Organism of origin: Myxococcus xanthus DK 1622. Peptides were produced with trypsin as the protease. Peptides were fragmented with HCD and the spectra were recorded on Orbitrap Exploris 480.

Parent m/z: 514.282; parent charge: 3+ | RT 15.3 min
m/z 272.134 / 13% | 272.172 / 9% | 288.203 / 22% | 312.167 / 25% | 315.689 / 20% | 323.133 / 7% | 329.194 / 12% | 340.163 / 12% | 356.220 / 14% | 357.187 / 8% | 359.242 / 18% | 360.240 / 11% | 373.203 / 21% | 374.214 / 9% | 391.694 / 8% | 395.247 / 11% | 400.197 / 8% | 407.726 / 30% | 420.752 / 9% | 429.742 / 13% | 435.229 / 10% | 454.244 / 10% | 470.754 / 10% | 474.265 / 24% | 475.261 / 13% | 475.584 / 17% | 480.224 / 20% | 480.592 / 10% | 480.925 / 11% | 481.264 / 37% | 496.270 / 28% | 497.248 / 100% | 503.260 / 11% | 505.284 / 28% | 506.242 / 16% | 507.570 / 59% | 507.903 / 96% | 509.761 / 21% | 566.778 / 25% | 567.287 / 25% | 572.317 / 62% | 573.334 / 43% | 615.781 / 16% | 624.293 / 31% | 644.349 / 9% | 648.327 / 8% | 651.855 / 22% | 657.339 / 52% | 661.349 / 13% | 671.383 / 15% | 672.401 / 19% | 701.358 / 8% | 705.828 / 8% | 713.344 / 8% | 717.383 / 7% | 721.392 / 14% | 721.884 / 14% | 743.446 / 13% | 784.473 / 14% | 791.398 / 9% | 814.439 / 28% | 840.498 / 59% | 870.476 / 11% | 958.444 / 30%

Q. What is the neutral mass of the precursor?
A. 1539.824 Da [(m/z − 1.00728) × 3].

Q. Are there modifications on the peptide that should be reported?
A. The answer is no.

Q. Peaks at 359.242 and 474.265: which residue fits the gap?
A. The residue mass of aspartate (D) is 115.027, which matches the gap of 115.023.

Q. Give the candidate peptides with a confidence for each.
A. VKDDDKPAVVDLAR
Estimated confidence: 99%

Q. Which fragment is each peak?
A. 359.242 [y3+], 420.752 [y8++], 435.229 [b8++], 474.265 [y4+], 481.264 [y13+++], 573.334 [y5+], 648.327 [y12-H2O++], 657.339 [y12++], 672.401 [y6+], 701.358 [b6+], 721.392 [y13++], 743.446 [y7+], 840.498 [y8+]